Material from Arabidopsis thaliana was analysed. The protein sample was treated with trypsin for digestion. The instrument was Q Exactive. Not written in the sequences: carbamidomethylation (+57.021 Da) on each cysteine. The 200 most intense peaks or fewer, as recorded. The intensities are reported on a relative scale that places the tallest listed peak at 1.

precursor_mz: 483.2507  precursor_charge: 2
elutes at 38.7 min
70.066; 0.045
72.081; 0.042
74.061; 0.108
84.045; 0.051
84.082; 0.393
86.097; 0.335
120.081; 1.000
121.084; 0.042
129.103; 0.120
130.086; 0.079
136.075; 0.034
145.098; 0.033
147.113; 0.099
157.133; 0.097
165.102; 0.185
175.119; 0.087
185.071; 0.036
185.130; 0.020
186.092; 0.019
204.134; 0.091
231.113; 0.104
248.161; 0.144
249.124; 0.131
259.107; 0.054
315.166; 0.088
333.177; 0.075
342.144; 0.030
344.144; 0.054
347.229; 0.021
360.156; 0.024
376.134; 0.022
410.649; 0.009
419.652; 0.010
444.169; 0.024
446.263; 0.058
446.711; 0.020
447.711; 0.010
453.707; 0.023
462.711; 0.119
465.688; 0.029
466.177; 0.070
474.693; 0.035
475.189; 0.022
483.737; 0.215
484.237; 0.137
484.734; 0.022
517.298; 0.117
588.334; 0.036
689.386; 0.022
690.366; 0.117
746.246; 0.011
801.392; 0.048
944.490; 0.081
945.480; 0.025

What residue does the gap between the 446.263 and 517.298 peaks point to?
Between the peaks lies a gap of 71.035, matching alanine (A), for which the residue mass is 71.037.

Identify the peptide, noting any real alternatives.
EFTAAIEGK
Conf.: 0.99
Other candidates: -

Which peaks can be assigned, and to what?
m/z 74.061: imm T
m/z 84.045: imm E-H2O
m/z 84.082: imm K-NH3
m/z 86.097: imm L/I
m/z 120.081: imm F
m/z 121.084: imm F 13C
m/z 129.103: y1-H2O
m/z 130.086: y1-NH3
m/z 147.113: y1
m/z 157.133: internal AI-CO
m/z 185.130: internal AI
m/z 204.134: y2
m/z 249.124: a2
m/z 259.107: b2-H2O
m/z 315.166: y3-H2O
m/z 333.177: y3
m/z 360.156: b3-H2O
m/z 446.263: y4
m/z 517.298: y5
m/z 588.334: y6
m/z 689.386: y7

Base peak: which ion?
The ion observed at m/z 120.081 is imm F. It represents the immonium ion of phenylalanine.

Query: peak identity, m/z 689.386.
The ion at m/z 689.386 is y7, corresponding to the last 7 residues (TAAIEGK), charge 1+.

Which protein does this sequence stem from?
Prohibitin-6, mitochondrial (PHB6, Q9SIL6), residues 185 to 193; the same sequence is also encoded elsewhere (other genes: 1).

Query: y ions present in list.
y1, y2, y3, y4, y5, y6 and y7.